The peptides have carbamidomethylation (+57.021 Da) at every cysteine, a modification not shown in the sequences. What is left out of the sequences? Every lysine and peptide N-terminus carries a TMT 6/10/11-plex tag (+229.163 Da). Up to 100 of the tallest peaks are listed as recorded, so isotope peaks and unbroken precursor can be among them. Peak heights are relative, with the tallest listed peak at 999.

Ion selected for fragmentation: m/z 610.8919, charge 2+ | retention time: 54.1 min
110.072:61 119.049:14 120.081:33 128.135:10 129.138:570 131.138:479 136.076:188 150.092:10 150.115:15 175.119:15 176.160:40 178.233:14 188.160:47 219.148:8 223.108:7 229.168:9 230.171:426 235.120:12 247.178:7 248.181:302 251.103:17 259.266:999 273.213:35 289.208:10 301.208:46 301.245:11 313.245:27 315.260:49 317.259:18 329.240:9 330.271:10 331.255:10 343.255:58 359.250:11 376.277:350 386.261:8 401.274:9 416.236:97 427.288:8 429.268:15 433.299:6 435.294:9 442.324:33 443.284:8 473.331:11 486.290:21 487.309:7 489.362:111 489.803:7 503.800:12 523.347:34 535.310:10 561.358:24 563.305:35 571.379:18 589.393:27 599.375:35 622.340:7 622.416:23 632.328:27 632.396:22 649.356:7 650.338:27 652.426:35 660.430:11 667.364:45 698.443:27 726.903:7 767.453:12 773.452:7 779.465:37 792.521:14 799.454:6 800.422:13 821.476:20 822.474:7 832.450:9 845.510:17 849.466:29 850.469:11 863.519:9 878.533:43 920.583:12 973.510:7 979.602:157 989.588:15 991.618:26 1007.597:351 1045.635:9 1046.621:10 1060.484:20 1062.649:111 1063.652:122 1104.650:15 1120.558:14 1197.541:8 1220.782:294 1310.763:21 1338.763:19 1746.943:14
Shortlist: {"IVFAGQK": 0.90}
Molecular formula: C52[13C]8H99N11[15N]2O13
Calculated monoisotopic mass: 1219.7694 Da
Intensity explained: 41%
Bond coverage: 5 of 6
Protein: Imidazolonepropionase (hutI, P42084)
Protein's organism: Bacillus subtilis
Observed mass: 1219.769 Da
Assignments:
* 129.138 = reporter ion
* 131.138 = reporter ion
* 230.171 = tag ion
* 376.277 = y_1
* 1220.782 = precursor
* 343.255 = b_1
* 315.260 = a_1
* 878.533 = y_6
* 779.465 = y_5
* 442.324 = b_2
* 120.081 = F immonium
* 589.393 = b_3
* 561.358 = y_3
* 632.396 = y_4
* 571.379 = b_3-H2O
* 845.510 = b_6
* 359.250 = y_1-NH3
* 660.430 = b_4
* 128.135 = reporter ion
* 487.309 = y_2-NH3

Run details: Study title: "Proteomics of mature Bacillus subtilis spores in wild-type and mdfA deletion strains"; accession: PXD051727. The sample is from Bacillus subtilis PY79. Conditions of this sample: strain: PY79; material: mature spores; extract: high pH reversed-phase peptide fraction; fraction: 7. Proteins were proteolysed with trypsin. Mass spectrometer used: Orbitrap Fusion.